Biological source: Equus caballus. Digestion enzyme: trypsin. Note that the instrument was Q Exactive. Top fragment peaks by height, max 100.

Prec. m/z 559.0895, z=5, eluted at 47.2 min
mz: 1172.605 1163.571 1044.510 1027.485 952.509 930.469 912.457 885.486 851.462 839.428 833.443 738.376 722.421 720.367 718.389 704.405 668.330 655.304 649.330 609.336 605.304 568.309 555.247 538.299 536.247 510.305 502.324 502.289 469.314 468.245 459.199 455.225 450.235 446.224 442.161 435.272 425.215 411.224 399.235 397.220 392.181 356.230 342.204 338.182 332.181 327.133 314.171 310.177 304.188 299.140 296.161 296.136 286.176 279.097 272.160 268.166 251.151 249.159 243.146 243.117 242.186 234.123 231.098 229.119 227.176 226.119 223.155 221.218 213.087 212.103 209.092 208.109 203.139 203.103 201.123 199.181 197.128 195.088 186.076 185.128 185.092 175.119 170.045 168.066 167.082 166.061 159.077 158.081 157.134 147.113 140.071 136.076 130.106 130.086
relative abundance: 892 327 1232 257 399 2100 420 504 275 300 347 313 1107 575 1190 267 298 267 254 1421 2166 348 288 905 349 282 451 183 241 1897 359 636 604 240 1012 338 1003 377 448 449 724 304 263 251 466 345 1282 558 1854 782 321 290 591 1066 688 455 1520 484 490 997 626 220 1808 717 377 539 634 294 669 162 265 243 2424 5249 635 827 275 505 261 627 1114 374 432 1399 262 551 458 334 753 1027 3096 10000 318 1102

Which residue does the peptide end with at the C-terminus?
K = lysine.

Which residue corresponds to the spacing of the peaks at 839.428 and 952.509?
The gap amounts to 113.081; the matching residue is leucine or isoleucine (L/I) at residue mass 113.084.

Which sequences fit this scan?
TESSIHLALYYDLIKNPDIHGTYK
Reliability: probable
Competing matches: none found

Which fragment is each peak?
{"130.086": "y1-NH3+", "136.076": "immonium Y", "147.113": "y1+", "157.134": "internal-LA-CO", "159.077": "internal-GT", "185.128": "internal-LA", "195.088": "internal-HG", "199.181": "internal-LI-CO", "201.123": "internal-SI", "203.103": "a2+", "212.103": "internal-NP", "213.087": "b2-H2O+", "223.155": "internal-IH-CO", "227.176": "internal-LI", "229.119": "internal-DL", "231.098": "b2+", "242.186": "internal-IK", "243.146": "internal-KN", "251.151": "internal-IH", "279.097": "internal-YD", "296.136": "internal-HGT", "299.140": "internal-YY-CO", "310.177": "y2+", "327.133": "internal-YY", "338.182": "internal-SIH", "342.204": "internal-DLI", "356.230": "internal-IKN", "392.181": "internal-YDL", "411.224": "y3+", "425.215": "internal-SSIH", "435.272": "internal-IHLA", "442.161": "internal-YYD", "450.235": "y4-H2O+", "455.225": "internal-KNPD", "459.199": "internal-HGTY", "468.245": "y4+", "469.314": "internal-LIKN", "555.247": "internal-LYYD", "605.304": "y5+", "655.304": "b6+", "718.389": "y6+", "839.428": "b8+", "912.457": "y8-H2O+", "930.469": "y8+", "952.509": "b9+", "1027.485": "y9-NH3+", "1044.510": "y9+", "1172.605": "y10+"}

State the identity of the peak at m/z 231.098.
m/z 231.098 is b2+: the first 2 residues (TE), charge 1+.

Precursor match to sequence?
Using the theoretical m/z of 559.0918, one obtains an error of -4.2 ppm.

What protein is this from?
Serpin family F member 1 (SERPINF1, A0A9L0TIY3), residues 109 to 132; the same sequence is also encoded elsewhere (other genes: 1).

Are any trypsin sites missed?
1; cleavage was missed after K15.